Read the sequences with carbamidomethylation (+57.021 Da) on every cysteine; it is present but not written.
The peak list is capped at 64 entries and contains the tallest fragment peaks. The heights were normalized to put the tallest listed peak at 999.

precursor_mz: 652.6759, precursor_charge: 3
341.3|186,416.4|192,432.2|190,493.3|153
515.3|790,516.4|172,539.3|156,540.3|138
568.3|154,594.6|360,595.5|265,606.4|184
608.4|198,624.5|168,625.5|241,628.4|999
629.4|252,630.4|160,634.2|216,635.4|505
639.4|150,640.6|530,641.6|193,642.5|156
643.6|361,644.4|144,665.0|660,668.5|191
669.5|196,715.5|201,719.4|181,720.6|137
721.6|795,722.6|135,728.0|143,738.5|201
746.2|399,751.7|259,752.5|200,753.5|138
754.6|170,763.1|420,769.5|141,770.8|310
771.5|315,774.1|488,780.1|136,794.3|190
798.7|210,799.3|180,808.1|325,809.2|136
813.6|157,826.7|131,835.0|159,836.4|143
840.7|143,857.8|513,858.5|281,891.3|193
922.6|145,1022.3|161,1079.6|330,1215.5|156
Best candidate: SGWTPTNDIENILVQIR (confidence 99%)
Mass error: -2.7 ppm
Explained intensity: 35%
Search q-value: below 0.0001
Measured neutral mass: 1955.006 Da
Matched peaks: 416.4 is y3 | 432.2 is b4 | 493.3 is y8++ | 515.3 is y4 | 516.4 is y4 13C | 608.4 is b11++ | 628.4 is y5 | 629.4 is y5 13C | 665.0 is b12++ | 721.6 is b13++ | 763.1 is y13++ | 770.8 is b14++ | 813.6 is y14++ | 835.0 is b15++ | 891.3 is b16++ | 1215.5 is b11

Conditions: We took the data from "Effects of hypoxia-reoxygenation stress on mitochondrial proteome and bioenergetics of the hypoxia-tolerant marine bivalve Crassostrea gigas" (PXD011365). Sample origin: Magallana gigas. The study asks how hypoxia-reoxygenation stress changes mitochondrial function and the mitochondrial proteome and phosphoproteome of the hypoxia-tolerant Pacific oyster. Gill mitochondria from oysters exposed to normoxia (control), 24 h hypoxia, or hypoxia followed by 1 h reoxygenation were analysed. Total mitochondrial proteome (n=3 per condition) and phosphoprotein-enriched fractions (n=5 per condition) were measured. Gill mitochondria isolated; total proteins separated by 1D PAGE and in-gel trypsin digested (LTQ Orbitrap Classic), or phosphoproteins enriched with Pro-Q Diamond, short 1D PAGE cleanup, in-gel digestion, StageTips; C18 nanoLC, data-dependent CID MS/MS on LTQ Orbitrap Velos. Sample conditions: material: gill mitochondria; extract: phosphoprotein-enriched mitochondrial proteins. Digest: trypsin. MS2 resolution: low (0.5 m/z tolerance).